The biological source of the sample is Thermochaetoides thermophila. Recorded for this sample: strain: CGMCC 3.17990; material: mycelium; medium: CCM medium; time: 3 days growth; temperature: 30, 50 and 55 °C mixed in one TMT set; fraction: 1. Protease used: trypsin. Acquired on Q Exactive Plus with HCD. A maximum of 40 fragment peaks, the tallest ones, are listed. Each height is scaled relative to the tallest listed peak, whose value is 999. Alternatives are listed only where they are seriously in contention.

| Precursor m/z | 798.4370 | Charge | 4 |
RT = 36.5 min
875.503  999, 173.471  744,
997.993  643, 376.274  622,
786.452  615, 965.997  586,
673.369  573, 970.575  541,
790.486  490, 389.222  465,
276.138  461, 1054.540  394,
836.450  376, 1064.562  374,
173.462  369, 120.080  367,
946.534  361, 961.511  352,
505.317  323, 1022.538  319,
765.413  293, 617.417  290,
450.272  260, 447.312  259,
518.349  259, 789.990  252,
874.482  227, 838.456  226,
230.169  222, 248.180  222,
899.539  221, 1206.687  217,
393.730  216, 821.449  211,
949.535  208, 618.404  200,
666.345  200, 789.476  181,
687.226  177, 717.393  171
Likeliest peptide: (tmt)-SLQDIIAILGM(ox)DELSEAD(cam)K(tmt)LTVER
Estimated probability: 10%
Also possible: (tmt)-SLQDIIAILGM(ox)DELSEADK(tmt)LTVE(cam)R, 10%; (tmt)-SLQDIIAILGM(ox)DELSE(cam)ADK(tmt)LTVER, 10%
The site of the modification is ambiguous.
Precursor neutral mass: 3189.719 Da
Peak assignments (first sequence):
717.393: y10^2
838.456: y12^2
997.993: y15^2
1054.540: y16^2
673.369: b4
786.452: b5
899.539: b6
970.575: b7
765.413: y11-NH3^2
965.997: y15-CH4SO^2
1022.538: y16-CH4SO^2
230.169: cleaved tag